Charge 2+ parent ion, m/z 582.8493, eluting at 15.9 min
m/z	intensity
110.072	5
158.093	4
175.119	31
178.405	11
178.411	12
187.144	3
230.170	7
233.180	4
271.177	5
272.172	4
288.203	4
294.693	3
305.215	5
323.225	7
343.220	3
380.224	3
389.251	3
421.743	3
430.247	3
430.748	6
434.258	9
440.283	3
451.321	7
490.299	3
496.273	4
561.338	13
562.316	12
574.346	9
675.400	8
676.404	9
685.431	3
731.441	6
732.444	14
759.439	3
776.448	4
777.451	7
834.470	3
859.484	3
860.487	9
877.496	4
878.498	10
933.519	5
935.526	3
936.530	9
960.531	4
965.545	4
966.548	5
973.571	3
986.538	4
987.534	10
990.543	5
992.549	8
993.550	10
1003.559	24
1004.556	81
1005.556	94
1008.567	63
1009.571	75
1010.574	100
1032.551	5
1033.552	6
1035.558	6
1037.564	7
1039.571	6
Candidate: (+304.21)-EQITTLR
Conf.: 90%
Mods: a TMTpro tag on the N-terminus | Chemical formula: C44[13C]7H90N12[15N]2O16 | Precursor mass error: +0.5 ppm | Source protein: Protein bicaudal D homolog 2 (BICD2, Q8TD16) | Position in protein: 688-694 | Species: Homo sapiens | Measured neutral mass: 1163.684 Da
Peak labels: 175.119 y1+; 562.316 b2+; 434.258 b1+; 675.400 b3+; 731.441 y6+; 271.177 y2-NH3+; 305.215 whole tag; 776.448 b4+; 288.203 y2+; 877.496 b5+; 158.093 y1-NH3+; 859.484 b5-H2O+; 389.251 y3+; 490.299 y4+

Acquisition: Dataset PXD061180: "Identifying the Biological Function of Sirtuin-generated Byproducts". Source organism: Homo sapiens. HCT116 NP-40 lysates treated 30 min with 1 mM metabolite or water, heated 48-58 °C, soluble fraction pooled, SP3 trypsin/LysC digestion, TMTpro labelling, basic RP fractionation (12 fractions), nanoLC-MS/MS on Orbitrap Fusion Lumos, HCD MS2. The sample: strain: HCT116; material: cell lysate; extract: soluble fraction after 48-58 °C heat gradient; multiplexed treatments: water control, O-acetyl-ADP-ribose, ADP-ribose, nicotinamide, NAD, AMP (1 mM each). Digestion protease: trypsin. MS2 spectra: HCD, acquired on Orbitrap Fusion Lumos.